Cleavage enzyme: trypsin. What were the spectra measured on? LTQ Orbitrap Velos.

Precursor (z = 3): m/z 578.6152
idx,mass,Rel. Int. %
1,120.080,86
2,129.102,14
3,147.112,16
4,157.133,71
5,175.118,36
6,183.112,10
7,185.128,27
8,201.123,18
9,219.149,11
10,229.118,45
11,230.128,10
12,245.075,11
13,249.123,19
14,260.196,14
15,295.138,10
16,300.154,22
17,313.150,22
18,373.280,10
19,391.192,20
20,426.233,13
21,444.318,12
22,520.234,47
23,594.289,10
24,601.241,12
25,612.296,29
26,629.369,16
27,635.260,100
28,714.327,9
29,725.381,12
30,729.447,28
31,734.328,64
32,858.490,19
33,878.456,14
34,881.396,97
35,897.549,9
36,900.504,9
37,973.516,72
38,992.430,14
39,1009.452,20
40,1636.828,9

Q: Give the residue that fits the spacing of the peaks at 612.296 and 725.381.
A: Taking the difference yields 113.085, in agreement with leucine or isoleucine (L/I), residue mass 113.084.

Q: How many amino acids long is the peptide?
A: Its length is 15 residues.

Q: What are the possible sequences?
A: LDAPTNLQFVN[Deamidated]ETDR (prob. 0.99)

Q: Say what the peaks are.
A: 635.260: y5, 881.396: y7, 120.080: immonium F, 734.328: y6, 520.234: y4, 229.118: b2, 175.118: y1, 612.296: b6, 313.150: internal PTN, 300.154: b3, 391.192: y3, 1009.452: y8, 201.123: a2, 992.430: y8-17, 426.233: internal PTNL, 725.381: b7, 245.075: internal N[Deamidated]E, 295.138: internal PTN-18, 594.289: b6-18

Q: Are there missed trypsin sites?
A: Count: 0.

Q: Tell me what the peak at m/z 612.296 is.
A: The peak at m/z 612.296 is b6: the first 6 residues (LDAPTN), charge 1+.

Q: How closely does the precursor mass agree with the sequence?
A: The expected m/z is 578.6162, making the error -1.7 ppm.